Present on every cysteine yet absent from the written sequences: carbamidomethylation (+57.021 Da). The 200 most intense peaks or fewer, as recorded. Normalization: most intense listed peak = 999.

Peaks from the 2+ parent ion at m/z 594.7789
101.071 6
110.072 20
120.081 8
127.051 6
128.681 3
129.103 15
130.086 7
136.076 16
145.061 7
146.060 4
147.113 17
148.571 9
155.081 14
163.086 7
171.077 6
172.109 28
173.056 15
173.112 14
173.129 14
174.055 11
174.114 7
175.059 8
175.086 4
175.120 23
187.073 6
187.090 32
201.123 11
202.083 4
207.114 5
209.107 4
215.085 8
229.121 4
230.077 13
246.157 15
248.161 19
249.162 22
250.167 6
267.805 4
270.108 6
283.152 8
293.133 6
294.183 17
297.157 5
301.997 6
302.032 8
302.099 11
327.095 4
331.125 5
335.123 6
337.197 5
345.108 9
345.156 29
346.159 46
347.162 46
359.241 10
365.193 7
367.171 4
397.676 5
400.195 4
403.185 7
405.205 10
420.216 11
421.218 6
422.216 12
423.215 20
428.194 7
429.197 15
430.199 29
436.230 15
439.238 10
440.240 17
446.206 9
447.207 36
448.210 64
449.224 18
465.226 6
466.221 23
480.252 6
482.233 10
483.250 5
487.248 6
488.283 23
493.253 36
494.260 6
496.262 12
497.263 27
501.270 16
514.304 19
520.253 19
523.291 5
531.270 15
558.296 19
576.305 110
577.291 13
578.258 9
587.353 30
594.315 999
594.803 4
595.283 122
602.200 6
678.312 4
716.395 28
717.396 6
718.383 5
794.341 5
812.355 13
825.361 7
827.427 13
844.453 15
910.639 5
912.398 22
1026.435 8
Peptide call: DGGN[Deamidated]QEVEIAR, firm
Formula: C47H77N15O21
Calculated monoisotopic mass: 1187.5418 Da
Precursor error: +1.2 ppm
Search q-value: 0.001
Protein's organism: Homo sapiens
Order not shown by the fragments: D1-G2
What each peak is: 587.35 is y5 | 716.40 is y6 | 175.12 is y1 | 488.28 is y4 | 294.18 is y5(2+) | 173.06 is b2 | 844.45 is y7 | 246.16 is y2 | 827.43 is y7-NH3 | 230.08 is b3 | 359.24 is y3 | 345.11 is b4 | 145.06 is a2 | 717.40 is y6 isotope | 101.07 is immonium Q | 602.20 is b6 | 327.10 is b4-H2O | 202.08 is a3

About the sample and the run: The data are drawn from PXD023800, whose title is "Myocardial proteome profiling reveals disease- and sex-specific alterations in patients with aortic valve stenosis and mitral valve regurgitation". The analysed material came from Homo sapiens. The sample: run type: pooled QC; method: Q Exactive HF-X, label-free data-dependent acquisition, unfractionated. Enzyme used for proteolysis: trypsin. Fragment ions were generated by HCD.